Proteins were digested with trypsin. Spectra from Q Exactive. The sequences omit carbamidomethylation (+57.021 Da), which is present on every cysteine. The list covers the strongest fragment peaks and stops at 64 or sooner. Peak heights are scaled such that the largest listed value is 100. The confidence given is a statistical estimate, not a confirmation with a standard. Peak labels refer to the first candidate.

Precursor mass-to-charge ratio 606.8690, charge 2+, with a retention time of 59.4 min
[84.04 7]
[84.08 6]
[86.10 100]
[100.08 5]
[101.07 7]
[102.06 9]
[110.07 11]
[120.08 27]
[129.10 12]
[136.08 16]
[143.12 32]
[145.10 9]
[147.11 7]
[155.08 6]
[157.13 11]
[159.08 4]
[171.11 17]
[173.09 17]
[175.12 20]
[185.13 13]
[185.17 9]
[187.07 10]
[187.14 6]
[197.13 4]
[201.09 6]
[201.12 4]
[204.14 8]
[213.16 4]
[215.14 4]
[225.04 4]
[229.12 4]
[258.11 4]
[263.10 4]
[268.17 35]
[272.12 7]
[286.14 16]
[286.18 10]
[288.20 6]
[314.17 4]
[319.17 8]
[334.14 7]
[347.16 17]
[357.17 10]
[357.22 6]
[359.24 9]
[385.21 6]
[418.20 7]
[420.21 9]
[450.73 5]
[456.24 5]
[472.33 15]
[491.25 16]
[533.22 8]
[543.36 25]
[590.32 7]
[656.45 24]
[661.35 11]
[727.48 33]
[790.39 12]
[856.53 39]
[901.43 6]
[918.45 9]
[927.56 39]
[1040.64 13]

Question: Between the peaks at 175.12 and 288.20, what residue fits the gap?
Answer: The residue mass of leucine or isoleucine (L/I) is 113.08, which matches the gap of 113.08.

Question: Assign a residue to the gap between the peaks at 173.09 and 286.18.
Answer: Between the peaks lies a gap of 113.09, matching leucine or isoleucine (L/I), for which the residue mass is 113.08.

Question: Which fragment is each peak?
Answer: 175.12 y1 +R, 288.20 y2 +L, 359.24 y3 +A, 472.33 y4 +L, 543.36 y5 +A, 656.45 y6 +L, 727.48 y7 +A, 856.53 y8 +E, 927.56 y9 +A, 1040.64 y10 +L, 173.09 b2 +AT, 286.18 b3 +L, 155.08 b2-H2O, 268.17 b3-H2O, 145.10 a2, 157.13 int. LA-CO, 185.13 int. LA, 187.14 int. TL-CO, 197.13 int. TL-H2O, 201.09 int. AE, 215.14 int. TL, 272.12 int. AEA, 314.17 int. LAE, 385.21 int. LAEA, 84.04 immonium E-H2O, 86.10 immonium L/I, 102.06 immonium E

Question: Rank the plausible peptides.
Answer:
1. ATLAEALALALR, probability 0.99
Further peaks fit a co-eluting peptide: AVDAVFDAIQEAVASGEK (3+), giving 147.11 y1, 171.11 b2, 286.14 b3, 420.21 y4, 456.24 b5, 491.25 y5, 661.35 y7, 790.39 y8, 918.45 y9